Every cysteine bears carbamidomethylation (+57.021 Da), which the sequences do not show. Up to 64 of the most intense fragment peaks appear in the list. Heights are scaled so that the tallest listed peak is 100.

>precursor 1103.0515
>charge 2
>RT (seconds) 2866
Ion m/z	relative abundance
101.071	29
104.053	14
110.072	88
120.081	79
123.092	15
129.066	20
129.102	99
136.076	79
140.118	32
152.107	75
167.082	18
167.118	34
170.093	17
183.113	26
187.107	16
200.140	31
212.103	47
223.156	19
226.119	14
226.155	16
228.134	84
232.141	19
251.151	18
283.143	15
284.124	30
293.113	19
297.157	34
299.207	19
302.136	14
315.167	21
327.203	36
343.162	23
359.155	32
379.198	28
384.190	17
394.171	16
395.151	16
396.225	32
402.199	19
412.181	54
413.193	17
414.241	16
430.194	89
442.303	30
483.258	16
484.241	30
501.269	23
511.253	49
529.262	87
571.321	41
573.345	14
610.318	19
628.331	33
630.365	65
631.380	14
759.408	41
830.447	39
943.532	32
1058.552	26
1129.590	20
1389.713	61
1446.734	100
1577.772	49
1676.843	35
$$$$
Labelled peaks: 442.303: y3 +K(cr)VK; 573.345: y4 +M; 630.365: y5 +G; 759.408: y6 +E; 830.447: y7 +A; 943.532: y8 +L; 1058.552: y9 +D; 1129.590: y10 +A; 1389.713: y12 +PY; 1446.734: y13 +G; 1577.772: y14 +M; 1676.843: y15 +V; 302.136: b3 +DSV; 359.155: b4 +G; 430.194: b5 +A; 529.262: b6 +V; 628.331: b7 +V; 129.102: y1-H2O; 284.124: b3-H2O; 412.181: b5-H2O; 511.253: b6-H2O; 610.318: b7-H2O; 402.199: a5; 501.269: a6; 101.071: int GA-CO; 129.066: int GA; 187.107: int SV; 228.134: int VGA; 315.167: int SVGA; 327.203: int VGAV; 104.053: immonium M; 136.076: immonium Y
Assignment: DSVGAVVMGPYADLAEGMK(cr)VK, probability 0.99
Modified residues: crotonylation on K19; Mass error: +1.2 ppm; Cleavages seen: 15 of 20; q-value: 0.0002; Source protein: ATP synthase subunit alpha (atpA, P0ABB2); Location: 69-89; Taxon: Escherichia coli; Measured neutral mass: 2204.088 Da

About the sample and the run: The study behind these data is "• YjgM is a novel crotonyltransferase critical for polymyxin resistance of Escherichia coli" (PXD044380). Organism(s): Escherichia coli. Whole-cell protein digested with trypsin; crotonyl-lysine peptides enriched with anti-crotonyl resin; nanoLC on a 15 cm C18 column with a 40 min gradient; NSI Q Exactive Plus MS/MS. Conditions of this sample: material: whole-cell protein; genotype: wild type; extract: crotonyl-lysine peptide enrichment. Proteolytic enzyme: trypsin. Fragmentation by HCD.